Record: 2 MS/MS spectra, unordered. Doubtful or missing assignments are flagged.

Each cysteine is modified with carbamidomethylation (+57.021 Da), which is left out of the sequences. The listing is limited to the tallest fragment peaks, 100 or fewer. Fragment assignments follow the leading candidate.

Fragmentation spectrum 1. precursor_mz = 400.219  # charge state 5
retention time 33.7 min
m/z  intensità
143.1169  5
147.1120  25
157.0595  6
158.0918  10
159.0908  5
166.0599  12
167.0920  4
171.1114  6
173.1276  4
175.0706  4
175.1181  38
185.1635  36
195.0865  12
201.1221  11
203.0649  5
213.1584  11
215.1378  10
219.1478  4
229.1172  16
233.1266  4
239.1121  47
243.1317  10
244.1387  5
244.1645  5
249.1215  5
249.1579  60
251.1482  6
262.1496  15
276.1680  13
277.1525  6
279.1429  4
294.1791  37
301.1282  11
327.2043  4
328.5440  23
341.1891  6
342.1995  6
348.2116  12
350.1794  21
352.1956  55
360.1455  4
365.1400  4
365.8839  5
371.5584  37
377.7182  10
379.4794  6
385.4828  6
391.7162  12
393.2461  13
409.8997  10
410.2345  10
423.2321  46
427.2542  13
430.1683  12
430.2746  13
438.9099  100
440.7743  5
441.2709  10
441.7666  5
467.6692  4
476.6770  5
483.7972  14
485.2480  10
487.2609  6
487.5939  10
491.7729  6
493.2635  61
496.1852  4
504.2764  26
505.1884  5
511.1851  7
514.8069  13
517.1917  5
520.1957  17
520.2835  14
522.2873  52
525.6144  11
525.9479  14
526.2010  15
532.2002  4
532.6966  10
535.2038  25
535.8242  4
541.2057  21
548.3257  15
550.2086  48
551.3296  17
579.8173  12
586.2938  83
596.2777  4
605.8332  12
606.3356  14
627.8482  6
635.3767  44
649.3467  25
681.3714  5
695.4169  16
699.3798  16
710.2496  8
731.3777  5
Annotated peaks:
| m/z | ion |
|---|---|
| 175.12 | y1 |
| 430.27 | y4 |
| 328.54 | y8^3+ |
| 371.56 | y9^3+ |
| 409.90 | y10^3+ |
| 438.91 | y11^3+ |
| 493.26 | y12^3+ |
| 525.61 | y13^3+ |
| 239.11 | b2 |
| 352.20 | b3 |
| 423.23 | b4 |
| 520.28 | b5 |
| 158.09 | y1-17 |
| 427.25 | y7-17^2+ |
| 483.80 | y8-17^2+ |
| 605.83 | y10-17^2+ |
| 649.35 | y11-17^2+ |
| 410.23 | y10^3+ iso1 |
| 525.95 | y13^3+ iso1 |
| 606.34 | y10-17^2+ iso1 |
Likeliest peptide: THLAPYSDELRQRLAAR
Confidence in the match: 99%
Modifications: none
Source protein: Apolipoprotein A-I (APOA1, P02647)
Organism: Homo sapiens

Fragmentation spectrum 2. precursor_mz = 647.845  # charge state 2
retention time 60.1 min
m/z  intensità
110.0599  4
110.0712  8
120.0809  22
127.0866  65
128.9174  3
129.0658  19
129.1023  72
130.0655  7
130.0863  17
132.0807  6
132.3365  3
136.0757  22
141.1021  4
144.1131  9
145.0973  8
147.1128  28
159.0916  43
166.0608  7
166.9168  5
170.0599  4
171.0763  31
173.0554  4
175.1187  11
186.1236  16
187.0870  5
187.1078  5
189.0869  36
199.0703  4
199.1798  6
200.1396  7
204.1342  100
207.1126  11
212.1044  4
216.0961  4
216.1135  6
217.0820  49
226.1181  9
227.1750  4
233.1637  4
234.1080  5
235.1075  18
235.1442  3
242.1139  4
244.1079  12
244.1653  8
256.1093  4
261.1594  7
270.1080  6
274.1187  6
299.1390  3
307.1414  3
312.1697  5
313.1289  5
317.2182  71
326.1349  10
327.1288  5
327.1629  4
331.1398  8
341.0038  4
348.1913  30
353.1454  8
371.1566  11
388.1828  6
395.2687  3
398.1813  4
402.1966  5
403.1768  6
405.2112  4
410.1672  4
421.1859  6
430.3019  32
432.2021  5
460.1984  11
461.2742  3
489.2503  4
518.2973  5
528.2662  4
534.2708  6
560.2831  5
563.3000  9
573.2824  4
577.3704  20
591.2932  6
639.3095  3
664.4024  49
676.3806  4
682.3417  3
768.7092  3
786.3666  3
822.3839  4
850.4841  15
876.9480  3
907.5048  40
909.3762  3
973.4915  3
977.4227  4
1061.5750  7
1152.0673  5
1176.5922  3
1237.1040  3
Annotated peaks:
| m/z | ion |
|---|---|
| 147.11 | y1 |
| 204.13 | y2 |
| 317.22 | y3 |
| 430.30 | y4 |
| 577.37 | y5 |
| 664.40 | y6 |
| 850.48 | y7 |
| 907.50 | y8 |
| 518.30 | y9^2+ |
| 388.18 | b3 |
| 129.10 | y1-18 |
| 130.09 | y1-17 |
| 186.12 | y2-18 |
| 187.11 | y2-17 |
| 371.16 | b3-17 |
| 307.14 | b5-18^2+ |
| 313.13 | internal GWS-18 |
| 331.14 | internal GWS |
| 348.19 | internal SFL |
| 403.18 | internal WSF-18 |
| 421.19 | internal WSF |
| 461.27 | internal SFLL |
| 534.27 | internal WSFL |
| 120.08 | immonium F |
| 159.09 | immonium W |
Likeliest peptide: (carb)-TDKGWSFLLGK
Confidence in the match: 55%
Other contenders: TDK(carb)GWSFLLGK (45%)
Localization is not certain.
Source protein: Leucyl-cystinyl aminopeptidase (LNPEP, Q9UIQ6)
Organism: Homo sapiens

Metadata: Taxon: Homo sapiens. Enzyme: trypsin. Fragmentation: HCD.